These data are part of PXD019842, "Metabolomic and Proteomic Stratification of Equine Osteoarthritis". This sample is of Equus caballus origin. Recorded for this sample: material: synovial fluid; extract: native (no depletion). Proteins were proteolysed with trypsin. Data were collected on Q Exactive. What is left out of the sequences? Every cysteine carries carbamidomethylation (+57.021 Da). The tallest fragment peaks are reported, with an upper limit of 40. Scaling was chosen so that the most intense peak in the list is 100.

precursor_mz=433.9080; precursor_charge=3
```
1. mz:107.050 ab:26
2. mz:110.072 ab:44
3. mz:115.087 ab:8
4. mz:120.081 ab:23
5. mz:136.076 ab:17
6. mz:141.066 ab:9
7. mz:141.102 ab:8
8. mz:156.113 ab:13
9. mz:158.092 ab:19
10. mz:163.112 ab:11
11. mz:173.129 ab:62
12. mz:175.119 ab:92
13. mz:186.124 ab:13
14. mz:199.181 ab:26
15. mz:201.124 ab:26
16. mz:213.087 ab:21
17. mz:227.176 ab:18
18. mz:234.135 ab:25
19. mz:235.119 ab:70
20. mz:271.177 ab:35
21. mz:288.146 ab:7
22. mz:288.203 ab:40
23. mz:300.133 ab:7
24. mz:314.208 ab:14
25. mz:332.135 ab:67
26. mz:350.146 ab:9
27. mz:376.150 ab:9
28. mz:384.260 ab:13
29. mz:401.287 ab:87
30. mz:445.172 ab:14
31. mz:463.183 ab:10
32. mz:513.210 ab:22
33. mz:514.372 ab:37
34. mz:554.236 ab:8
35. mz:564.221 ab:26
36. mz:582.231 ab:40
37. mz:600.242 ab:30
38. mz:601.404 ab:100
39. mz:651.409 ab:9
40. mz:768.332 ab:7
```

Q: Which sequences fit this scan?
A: HPDYSVSLLLR
Posterior probability: 99%
Lower-ranked matches: none close

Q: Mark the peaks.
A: 110.072 immonium H; 136.076 immonium Y; 158.092 y(1)-NH3+; 173.129 internal SL-CO; 175.119 y(1)+; 199.181 internal LL-CO; 201.124 internal SL; 213.087 internal PD; 227.176 internal LL; 235.119 b(2)+; 271.177 y(2)-NH3+; 288.203 y(2)+; 314.208 internal SLL; 332.135 b(3)-H2O+; 350.146 b(3)+; 376.150 internal PDY; 384.260 y(3)-NH3+; 401.287 y(3)+; 463.183 internal PDYS; 513.210 b(4)+; 514.372 y(4)+; 582.231 b(5)-H2O+; 600.242 b(5)+; 601.404 y(5)+; 768.332 b(7)-H2O+

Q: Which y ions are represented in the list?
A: y1, y2, y3, y4 and y5.

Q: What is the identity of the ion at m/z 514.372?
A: m/z 514.372 represents y(4)+, namely the last 4 residues (LLLR), charge 1+.